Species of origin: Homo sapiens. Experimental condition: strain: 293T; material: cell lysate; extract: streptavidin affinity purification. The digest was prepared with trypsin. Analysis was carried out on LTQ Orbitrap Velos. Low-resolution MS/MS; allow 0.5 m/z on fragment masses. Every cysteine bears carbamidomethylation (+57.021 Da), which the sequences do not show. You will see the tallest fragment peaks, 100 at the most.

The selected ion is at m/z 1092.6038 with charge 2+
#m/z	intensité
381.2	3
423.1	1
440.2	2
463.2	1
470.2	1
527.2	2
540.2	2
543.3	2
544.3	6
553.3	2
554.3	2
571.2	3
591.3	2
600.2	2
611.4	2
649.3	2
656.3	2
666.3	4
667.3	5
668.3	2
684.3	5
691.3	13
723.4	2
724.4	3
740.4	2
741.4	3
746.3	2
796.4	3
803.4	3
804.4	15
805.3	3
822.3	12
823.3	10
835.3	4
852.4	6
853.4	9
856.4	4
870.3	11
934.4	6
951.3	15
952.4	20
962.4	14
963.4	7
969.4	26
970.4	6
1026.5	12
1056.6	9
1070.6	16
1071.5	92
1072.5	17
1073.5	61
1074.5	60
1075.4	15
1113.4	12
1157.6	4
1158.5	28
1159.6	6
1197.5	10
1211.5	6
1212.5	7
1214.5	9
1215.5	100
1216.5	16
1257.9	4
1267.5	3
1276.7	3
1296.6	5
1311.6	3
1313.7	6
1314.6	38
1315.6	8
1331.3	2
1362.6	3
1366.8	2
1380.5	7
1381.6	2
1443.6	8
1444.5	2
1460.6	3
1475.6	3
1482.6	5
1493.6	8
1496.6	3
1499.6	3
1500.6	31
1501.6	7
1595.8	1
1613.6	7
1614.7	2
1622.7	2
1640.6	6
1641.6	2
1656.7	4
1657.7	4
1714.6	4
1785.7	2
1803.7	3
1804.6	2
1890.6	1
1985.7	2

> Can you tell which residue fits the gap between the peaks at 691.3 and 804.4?
For a gap of 113.1, the match is leucine or isoleucine (L/I), with residue mass 113.1.

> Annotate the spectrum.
{"381.2": "y3 +SLR[Label:13C(6)]", "544.3": "y4 +Y", "691.3": "y5 +F", "804.4": "y6 +L", "1071.5": "y9 +PGL", "1158.5": "y10 +S", "1215.5": "y11 +G", "1314.6": "y12 +V", "1443.6": "y13 +E", "1500.6": "y14 +G", "1613.6": "y15 +L", "470.2": "b4", "571.2": "b5 +T", "684.3": "b6 +L", "741.4": "b7 +G", "870.3": "b8 +E", "969.4": "b9 +V", "1026.5": "b10 +G", "1113.4": "b11 +S", "1267.5": "b13 +PG", "1380.5": "b14 +L", "1493.6": "b15 +L", "527.2": "y4-NH3", "1197.5": "y11-H2O", "1296.6": "y12-H2O", "1482.6": "y14-H2O", "1595.8": "y15-H2O", "666.3": "b6-H2O", "667.3": "b6-NH3", "723.4": "b7-H2O", "724.4": "b7-NH3", "852.4": "b8-H2O", "853.4": "b8-NH3", "951.3": "b9-H2O", "952.4": "b9-NH3", "1362.6": "b14-H2O", "1475.6": "b15-H2O", "1622.7": "b16-H2O", "668.3": "b6-NH3 13C", "805.3": "y6 13C", "970.4": "b9 13C", "1072.5": "y9 13C", "1159.6": "y10 13C", "1216.5": "y11 13C", "1315.6": "y12 13C", "1381.6": "b14 13C", "1444.5": "y13 13C", "1501.6": "y14 13C", "1614.7": "y15 13C"}

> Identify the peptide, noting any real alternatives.
* LLNETLGEVGSPGLLFYSLR[Label:13C(6)] (confident, 99%)

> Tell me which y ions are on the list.
y3, y4, y5, y6, y9, y10, y11, y12, y13, y14 and y15.

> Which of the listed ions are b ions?
b4, b5, b6, b7, b8, b9, b10, b11, b13, b14 and b15.

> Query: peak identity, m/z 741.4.
Identity of m/z 741.4: b7 - the first 7 residues (LLNETLG), charge 1+.

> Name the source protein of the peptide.
Importin-4 (IPO4, Q8TEX9), residues 163 to 182.